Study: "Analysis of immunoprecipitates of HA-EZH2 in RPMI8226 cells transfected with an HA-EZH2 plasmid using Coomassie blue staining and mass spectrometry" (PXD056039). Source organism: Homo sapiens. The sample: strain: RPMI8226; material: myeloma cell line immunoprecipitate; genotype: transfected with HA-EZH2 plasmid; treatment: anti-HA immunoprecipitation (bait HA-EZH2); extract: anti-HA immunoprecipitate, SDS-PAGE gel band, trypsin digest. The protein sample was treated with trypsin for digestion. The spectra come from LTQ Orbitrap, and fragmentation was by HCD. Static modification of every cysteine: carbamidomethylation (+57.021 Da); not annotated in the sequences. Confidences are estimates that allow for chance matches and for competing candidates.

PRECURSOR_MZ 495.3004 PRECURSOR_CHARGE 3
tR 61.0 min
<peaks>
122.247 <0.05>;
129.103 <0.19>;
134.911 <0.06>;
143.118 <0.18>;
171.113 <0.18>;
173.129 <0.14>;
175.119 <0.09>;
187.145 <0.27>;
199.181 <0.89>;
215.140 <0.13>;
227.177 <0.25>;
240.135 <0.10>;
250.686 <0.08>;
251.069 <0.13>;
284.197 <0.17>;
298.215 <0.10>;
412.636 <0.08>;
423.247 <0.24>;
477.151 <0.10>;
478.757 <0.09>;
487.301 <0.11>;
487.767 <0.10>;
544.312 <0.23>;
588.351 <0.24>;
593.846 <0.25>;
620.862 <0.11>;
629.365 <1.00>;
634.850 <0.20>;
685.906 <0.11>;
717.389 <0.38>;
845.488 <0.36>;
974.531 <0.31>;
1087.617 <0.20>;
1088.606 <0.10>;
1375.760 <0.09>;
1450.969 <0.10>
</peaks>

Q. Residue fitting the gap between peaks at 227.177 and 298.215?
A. gap=71.038; residue=alanine (A); residue mass=71.037

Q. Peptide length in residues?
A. It has 13 residues.

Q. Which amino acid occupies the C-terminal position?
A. Residue: arginine (R).

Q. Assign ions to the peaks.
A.
  143.118 internal AV-CO
  171.113 internal AV
  175.119 y1
  199.181 a2
  227.177 b2
  284.197 internal IAV
  298.215 b3
  423.247 y7²⁺
  487.301 y4
  487.767 y8²⁺
  544.312 y9²⁺
  588.351 y5
  593.846 y10²⁺
  629.365 y11²⁺
  685.906 y12²⁺
  717.389 y6
  845.488 y7
  974.531 y8
  1087.617 y9

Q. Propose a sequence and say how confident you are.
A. LIAVLEKETAQLR
Confidence: almost certain
Other contenders: none close

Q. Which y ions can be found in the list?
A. y1, y4, y5, y6, y7, y8, y9, y10, y11 and y12.

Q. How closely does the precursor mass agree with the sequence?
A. That is an error of +1.6 ppm, since the calculated m/z is 495.2996.